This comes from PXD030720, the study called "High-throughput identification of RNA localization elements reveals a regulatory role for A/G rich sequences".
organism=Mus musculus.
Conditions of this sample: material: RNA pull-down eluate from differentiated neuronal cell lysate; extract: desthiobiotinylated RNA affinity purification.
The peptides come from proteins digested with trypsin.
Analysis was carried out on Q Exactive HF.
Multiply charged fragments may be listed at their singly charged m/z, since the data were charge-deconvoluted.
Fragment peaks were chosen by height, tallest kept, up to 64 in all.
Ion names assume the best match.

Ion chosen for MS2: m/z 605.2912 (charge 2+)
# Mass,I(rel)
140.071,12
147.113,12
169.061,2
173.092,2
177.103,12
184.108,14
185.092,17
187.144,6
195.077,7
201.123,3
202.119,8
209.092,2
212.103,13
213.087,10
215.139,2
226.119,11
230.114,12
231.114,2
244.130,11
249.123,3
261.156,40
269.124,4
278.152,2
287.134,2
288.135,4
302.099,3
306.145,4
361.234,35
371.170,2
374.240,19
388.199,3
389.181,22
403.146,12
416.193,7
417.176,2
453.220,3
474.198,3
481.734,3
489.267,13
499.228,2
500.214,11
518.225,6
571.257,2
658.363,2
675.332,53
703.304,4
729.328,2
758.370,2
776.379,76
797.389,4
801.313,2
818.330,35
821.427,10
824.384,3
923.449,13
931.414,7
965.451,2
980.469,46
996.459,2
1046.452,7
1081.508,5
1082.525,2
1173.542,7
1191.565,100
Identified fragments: {"147.11": "y1 +K", "261.16": "y2 +N", "374.24": "y3 +I", "489.27": "y4 +D", "675.33": "y6 +AD", "776.38": "y7 +T", "923.45": "y8 +F", "980.47": "y9 +G", "1081.51": "y10 +T", "230.11": "b2 +QT", "287.13": "b3 +G", "244.13": "y2-NH3", "758.37": "y7-H2O", "453.22": "y8-H2O^2", "481.73": "y9-H2O^2", "212.10": "b2-H2O", "213.09": "b2-NH3", "269.12": "b3-H2O", "416.19": "b4-H2O", "417.18": "b4-NH3", "518.23": "b5-NH3", "703.30": "b7-H2O", "818.33": "b8-H2O", "931.41": "b9-H2O", "1046.45": "b10-NH3", "202.12": "a2", "173.09": "internal TA", "231.11": "internal FT-H2O", "249.12": "internal FT", "288.14": "internal TGF-H2O", "302.10": "internal ADD", "306.15": "internal TGF", "403.15": "internal TADD"}
First choice: QTGFTADDINK
ID confidence: almost certain, 99%
Could also be: none in contention
Modified residues: none | Explained intensity: 59% | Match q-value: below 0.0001 | Species: Mus musculus | Precursor neutral mass: 1208.568 Da | Stretches of unproven order: A6-D7